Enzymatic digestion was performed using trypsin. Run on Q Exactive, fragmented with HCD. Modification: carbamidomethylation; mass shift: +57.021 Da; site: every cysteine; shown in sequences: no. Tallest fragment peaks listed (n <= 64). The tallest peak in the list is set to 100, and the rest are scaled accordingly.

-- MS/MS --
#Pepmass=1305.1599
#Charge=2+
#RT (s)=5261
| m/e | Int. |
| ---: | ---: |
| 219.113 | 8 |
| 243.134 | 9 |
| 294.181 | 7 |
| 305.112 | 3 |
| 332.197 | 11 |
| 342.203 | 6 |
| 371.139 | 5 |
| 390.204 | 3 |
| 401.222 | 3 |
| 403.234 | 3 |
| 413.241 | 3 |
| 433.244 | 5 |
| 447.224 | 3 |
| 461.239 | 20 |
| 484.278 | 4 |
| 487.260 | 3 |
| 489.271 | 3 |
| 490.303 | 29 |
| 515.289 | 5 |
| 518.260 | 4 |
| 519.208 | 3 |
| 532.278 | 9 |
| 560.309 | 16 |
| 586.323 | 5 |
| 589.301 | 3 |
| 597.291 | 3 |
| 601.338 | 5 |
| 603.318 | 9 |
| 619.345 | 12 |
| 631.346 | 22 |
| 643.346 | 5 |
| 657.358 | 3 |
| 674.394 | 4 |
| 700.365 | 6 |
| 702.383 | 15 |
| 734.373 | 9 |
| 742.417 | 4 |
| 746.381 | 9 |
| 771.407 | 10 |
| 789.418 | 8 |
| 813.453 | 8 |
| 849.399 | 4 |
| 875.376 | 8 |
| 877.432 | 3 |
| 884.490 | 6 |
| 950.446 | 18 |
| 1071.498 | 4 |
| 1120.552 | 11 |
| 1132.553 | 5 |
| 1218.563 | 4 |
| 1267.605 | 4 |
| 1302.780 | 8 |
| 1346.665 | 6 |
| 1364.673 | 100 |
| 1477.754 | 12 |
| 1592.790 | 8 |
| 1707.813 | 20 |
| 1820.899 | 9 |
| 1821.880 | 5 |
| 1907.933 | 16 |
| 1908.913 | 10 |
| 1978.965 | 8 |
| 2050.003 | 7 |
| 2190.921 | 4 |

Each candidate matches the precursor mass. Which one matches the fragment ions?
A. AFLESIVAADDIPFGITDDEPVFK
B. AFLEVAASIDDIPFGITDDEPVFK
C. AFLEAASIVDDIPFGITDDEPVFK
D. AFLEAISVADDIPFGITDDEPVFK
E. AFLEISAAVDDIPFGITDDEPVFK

B fits best.

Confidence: 99%
Marked peaks:
219.113  b2
243.134  LE internal
294.181  y2
332.197  b3
342.203  LEV internal
390.204  FLE internal
413.241  LEVA internal
433.244  a4
461.239  b4
489.271  FLEV internal
490.303  y4
560.309  b5
601.338  y5-H2O
619.345  y5
631.346  b6
702.383  b7
734.373  y6
771.407  b8-H2O
789.418  b8
849.399  y7
884.490  b9-H2O
950.446  y8
1120.552  y10
1132.553  b11
1346.665  y12-H2O
1364.673  y12
1477.754  y13
1592.790  y14
1707.813  y15
1820.899  y16
1907.933  y17
1978.965  y18
2050.003  y19